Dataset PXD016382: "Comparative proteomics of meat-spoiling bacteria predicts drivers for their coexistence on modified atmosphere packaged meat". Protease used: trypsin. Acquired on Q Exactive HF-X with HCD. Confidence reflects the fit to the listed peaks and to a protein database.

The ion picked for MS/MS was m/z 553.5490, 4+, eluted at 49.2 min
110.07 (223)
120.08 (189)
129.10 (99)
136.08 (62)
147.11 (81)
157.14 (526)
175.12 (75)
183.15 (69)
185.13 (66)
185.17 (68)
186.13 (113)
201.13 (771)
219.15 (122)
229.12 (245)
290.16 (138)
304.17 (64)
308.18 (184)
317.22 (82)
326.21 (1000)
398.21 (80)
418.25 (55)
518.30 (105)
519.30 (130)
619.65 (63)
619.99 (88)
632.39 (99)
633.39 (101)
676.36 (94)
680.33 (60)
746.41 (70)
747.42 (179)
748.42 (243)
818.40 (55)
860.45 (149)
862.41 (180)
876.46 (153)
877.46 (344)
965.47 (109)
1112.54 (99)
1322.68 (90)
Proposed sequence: AIGIHPDGKPIFFEEQDGLK (high, 90%)
PTMs: none | Chemical formula: C102H155N25O30 | Theoretical neutral mass: 2210.1372 Da | Explained intensity: 34% | Cleavages seen: 9 of 19 | Observed mass: 2210.167 Da | Order not fixed by the main ion series: A1-I2, G3-I4, P6-K9, P10-I11, E14-D17, G18-L19
Interpreted peaks:
immonium H: 110.07
immonium F: 120.08
y1-H2O+: 129.10
y1+: 147.11
a2+: 157.14
b2+: 185.13
GIH internal: 308.18
y3+: 317.22
PDGK internal: 398.21
y16+++: 619.65
y16+++ M+1: 619.99
y18+++: 676.36
y7+: 818.40
y15++: 860.45
y8+: 965.47
y9+: 1112.54
y11+: 1322.68